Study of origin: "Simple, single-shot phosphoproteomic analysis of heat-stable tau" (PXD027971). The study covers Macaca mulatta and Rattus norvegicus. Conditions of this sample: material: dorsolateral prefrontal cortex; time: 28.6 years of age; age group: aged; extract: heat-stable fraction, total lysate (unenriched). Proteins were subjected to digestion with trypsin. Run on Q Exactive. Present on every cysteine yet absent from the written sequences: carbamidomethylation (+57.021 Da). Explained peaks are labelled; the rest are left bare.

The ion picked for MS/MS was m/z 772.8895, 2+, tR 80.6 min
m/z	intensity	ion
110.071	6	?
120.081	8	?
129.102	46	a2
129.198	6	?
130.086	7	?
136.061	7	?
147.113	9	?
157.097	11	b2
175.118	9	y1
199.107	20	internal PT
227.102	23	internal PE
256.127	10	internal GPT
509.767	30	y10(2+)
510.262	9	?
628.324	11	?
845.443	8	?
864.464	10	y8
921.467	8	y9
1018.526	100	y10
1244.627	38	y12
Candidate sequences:
- GVGSPEPGPTASYLGR [probable]
Modified residues: none; Calculated mass: 1543.7631 Da; Mass error: +0.9 ppm; Bonds covered: 6 of 15; From protein: Palmitoyltransferase (ZDHHC5, G7ND99); Protein's organism: Macaca mulatta; Observed mass: 1543.764 Da; Order not fixed by the main ion series: G1-V2, G3-S4, P5-E6, P9-G15